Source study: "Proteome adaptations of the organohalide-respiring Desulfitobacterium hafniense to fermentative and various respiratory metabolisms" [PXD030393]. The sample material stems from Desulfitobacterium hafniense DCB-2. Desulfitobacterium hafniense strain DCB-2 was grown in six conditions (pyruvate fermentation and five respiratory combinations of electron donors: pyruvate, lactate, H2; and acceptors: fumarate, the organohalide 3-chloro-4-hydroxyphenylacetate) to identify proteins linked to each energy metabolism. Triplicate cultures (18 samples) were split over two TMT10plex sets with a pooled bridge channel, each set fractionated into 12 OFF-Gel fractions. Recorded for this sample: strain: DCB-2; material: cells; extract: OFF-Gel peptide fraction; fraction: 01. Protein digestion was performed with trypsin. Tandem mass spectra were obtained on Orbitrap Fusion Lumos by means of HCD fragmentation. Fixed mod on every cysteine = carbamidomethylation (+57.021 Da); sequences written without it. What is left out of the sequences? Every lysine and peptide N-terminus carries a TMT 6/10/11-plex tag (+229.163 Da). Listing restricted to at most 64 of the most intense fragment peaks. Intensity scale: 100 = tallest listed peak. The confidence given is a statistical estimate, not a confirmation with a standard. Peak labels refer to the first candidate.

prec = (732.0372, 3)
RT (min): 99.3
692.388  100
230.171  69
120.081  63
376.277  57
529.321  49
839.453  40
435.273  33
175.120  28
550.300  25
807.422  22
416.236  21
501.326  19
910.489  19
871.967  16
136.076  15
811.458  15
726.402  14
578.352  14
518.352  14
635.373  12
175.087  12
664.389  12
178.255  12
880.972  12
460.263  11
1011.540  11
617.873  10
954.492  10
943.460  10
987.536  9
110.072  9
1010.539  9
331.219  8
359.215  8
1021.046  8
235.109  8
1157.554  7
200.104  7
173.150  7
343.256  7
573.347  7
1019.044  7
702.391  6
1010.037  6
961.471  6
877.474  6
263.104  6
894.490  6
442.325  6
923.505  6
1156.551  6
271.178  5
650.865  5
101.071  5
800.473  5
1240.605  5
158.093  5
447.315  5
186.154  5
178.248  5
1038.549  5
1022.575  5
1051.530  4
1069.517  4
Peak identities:
ion	m/z
y1	376.277
y2	578.352
y3	635.373
y5	807.422
y6	954.492
y7	1069.517
y8	1156.551
b1	359.215
b2	416.236
b3	529.321
b4	692.388
b5	839.453
b6	910.489
b7	1038.549
b9	1240.605
a1	331.219
a3	501.326
a4	664.389
a5	811.458
internal-AQ	200.104
internal-DF-CO	235.109
internal-DF	263.104
imm. Q	101.071
imm. F	120.081
imm. Y	136.076
intact tag	230.171
y8 isotope	1157.554
Match: EGIYFAQSDFDGGW(ox)K (confidence 90%)
Chemical formula: C96[13C]8H146N20[15N]2O30 | Calculated mass: 2193.0784 Da | Backbone bonds with an ion: 13 of 14 | Protein match: Major membrane immunogen, membrane-anchored lipoprotein (Dhaf_1503, B8FP30) | Residues: 46-60 | Neutral mass: 2193.090 Da | Order not fixed by the main ion series: D11-G12